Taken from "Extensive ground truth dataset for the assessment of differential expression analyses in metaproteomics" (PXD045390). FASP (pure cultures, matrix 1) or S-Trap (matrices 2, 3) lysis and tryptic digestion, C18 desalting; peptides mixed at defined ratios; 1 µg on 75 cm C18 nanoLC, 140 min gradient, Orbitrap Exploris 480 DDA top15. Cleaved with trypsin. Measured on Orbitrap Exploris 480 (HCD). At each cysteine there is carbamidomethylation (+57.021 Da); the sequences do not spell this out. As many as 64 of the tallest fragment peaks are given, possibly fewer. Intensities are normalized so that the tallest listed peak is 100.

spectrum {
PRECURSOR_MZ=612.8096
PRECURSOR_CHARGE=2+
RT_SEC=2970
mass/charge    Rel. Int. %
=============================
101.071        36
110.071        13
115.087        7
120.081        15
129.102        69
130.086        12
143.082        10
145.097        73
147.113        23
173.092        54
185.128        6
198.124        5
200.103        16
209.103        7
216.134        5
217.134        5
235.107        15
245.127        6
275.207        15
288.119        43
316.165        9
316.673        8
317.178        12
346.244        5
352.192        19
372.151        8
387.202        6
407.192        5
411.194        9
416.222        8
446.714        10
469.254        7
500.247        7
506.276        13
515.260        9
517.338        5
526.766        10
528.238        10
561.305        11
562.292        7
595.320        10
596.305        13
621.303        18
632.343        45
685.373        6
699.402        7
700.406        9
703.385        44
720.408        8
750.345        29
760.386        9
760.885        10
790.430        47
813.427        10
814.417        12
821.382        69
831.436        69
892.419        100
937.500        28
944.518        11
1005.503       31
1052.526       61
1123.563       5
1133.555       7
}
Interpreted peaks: 120.081: immonium F, 129.102: y1-H2O, 130.086: y1-NH3, 145.097: a2, 147.113: y1, 173.092: b2, 275.207: y2, 288.119: b3, 387.202: y7-NH3++, 469.254: y8++, 517.338: y4, 526.766: y9++, 790.430: y7, 937.500: y8, 1052.526: y9, 1123.563: y10
Peptide call: TADFSADELKK (99%)
PTMs: none
Elemental formula: C53H85N13O20
Monoisotopic mass: 1223.6034 Da
Matched intensity: 37%
Bond coverage: 7 of 10
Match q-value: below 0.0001
Measured neutral mass: 1223.605 Da
Residues whose order the peaks leave open: S5-D7, E8-L9
Probable second peptide in the scan: KSTPFAAQIAAEDCAKK/3 at m/z 612.65, with 216.134: b2, 346.244: y3, 506.276: y4, 561.305: b5, 621.303: y5, 632.343: b6, 750.345: y6, 821.382: y7, 831.436: b8, 892.419: y8, 944.518: b9, 1005.503: y9, 1133.555: y10